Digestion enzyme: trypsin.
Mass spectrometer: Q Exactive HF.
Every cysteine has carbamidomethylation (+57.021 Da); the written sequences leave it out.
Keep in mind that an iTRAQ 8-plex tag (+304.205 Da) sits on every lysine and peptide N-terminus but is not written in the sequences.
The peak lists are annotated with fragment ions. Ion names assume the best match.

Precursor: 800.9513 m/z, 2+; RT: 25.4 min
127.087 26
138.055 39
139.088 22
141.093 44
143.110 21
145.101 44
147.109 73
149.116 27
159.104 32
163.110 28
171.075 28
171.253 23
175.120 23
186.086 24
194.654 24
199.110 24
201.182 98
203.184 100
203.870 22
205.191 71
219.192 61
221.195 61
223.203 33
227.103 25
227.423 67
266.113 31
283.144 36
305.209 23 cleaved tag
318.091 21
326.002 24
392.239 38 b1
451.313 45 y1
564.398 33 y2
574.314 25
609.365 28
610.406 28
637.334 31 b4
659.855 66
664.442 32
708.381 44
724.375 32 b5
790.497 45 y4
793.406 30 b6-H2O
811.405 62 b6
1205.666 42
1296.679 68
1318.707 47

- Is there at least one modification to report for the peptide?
  No modifications to list.

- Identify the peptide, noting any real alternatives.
  SSSASSPELK [99%]

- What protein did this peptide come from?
  Serine/arginine repetitive matrix 2 (SRRM2, A0A452E7K6), residues 1351 to 1360 (shared; other genes: 1).